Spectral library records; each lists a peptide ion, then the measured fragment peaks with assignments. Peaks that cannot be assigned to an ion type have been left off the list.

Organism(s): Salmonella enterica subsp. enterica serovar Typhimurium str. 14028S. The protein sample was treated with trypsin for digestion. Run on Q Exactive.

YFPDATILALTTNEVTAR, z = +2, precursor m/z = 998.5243
213.087, 9 int PD
283.143, 7 a2
284.124, 17 int PDA
385.173, 10 int PDAT
498.256, 9 int PDATI
689.355, 10 y6
790.411, 14 y7
891.451, 49 y8
1004.542, 37 y9
1075.573, 78 y10
1188.662, 100 y11
1301.732, 21 y12
1402.796, 17 y13
1685.902, 32 y16
Reliability: 0.99

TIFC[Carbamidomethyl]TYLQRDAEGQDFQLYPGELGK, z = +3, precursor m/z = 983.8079
215.139, 19 b2
284.124, 5 int PGE
317.219, 9 y3
397.209, 10 int PGEL
503.285, 5 y5
582.328, 8 y6-H2O
600.335, 100 y6
763.400, 45 y7
876.483, 21 y8
1004.549, 9 y9
1151.605, 9 y10
1266.654, 10 y11
1368.151, 14 y23(2+)
1369.659, 13 b11
1451.702, 8 y13
1498.705, 26 b12
2428.194, 39 y21
2588.215, 23 y22
2735.271, 42 y23
Reliability: 0.99

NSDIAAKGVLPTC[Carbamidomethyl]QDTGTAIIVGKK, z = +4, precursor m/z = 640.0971
186.124, 5 int KG
202.083, 10 b2
317.111, 6 b3
332.229, 10 y3
431.296, 14 y4
544.382, 20 y5
602.227, 7 int PTC[Carbamidomethyl]QD
657.471, 8 y6
695.871, 5 y13(2+)
728.505, 10 y7
746.390, 7 y14(2+)
757.388, 7 b8
856.459, 13 b9
886.571, 20 y9
969.537, 8 b10
987.616, 10 y10
1102.654, 16 y11
1213.679, 6 y12-NH3
1230.713, 6 y12
1571.822, 16 y15-NH3
1588.835, 100 y15
Reliability: 0.99